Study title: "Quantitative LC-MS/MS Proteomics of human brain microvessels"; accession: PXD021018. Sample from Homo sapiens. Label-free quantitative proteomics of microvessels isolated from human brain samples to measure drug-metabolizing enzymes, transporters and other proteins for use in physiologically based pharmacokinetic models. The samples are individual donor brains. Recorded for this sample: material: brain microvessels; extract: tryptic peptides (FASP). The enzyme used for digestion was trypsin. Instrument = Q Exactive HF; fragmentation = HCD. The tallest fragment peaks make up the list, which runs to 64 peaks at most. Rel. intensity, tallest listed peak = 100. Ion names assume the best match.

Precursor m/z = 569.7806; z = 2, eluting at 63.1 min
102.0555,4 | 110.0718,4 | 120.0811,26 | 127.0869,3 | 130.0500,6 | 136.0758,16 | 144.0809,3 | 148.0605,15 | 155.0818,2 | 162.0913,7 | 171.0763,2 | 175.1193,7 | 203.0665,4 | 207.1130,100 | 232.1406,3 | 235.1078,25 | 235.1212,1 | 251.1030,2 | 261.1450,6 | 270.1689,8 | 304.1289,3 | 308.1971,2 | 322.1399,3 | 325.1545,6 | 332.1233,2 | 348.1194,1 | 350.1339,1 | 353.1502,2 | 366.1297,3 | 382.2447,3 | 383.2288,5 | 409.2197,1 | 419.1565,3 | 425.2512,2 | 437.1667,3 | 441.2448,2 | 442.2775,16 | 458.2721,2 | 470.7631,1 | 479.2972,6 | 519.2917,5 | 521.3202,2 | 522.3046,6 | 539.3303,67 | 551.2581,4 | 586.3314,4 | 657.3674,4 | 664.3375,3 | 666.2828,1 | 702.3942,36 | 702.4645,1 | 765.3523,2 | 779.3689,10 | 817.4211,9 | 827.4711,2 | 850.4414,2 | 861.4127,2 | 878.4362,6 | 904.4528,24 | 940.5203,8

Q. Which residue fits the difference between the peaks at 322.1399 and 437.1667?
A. Here the gap is 115.0268, a match for aspartate (D) with its residue mass of 115.0269.

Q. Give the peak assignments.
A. y1+ 175.12, y2+ 232.14, y4+ 442.28, y5+ 539.33, y5++ 270.17, y6+ 702.39, y7+ 817.42, y8+ 904.45, b2+ 235.11, b3+ 322.14, b4+ 437.17, y4-NH3+ 425.25, y5-NH3+ 522.30, b3-H2O+ 304.13, b4-H2O+ 419.16, a2+ 207.11, internal-SD 203.07, internal-PPL 308.20, internal-FSD-H2O 332.12, internal-SDY-H2O 348.12, internal-FSD 350.13, internal-SDY 366.13, imm F 120.08, imm Y 136.08

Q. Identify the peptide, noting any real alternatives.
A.
- SFSDYPPLGR: confident

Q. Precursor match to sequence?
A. The computed m/z is 569.7800; the error is therefore +1.0 ppm.

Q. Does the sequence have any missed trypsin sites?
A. Zero.

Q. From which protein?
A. Elongation factor 1-alpha 1 (EEF1A1, P68104), residues 414 to 423; it is shared, with other genes numbering 1.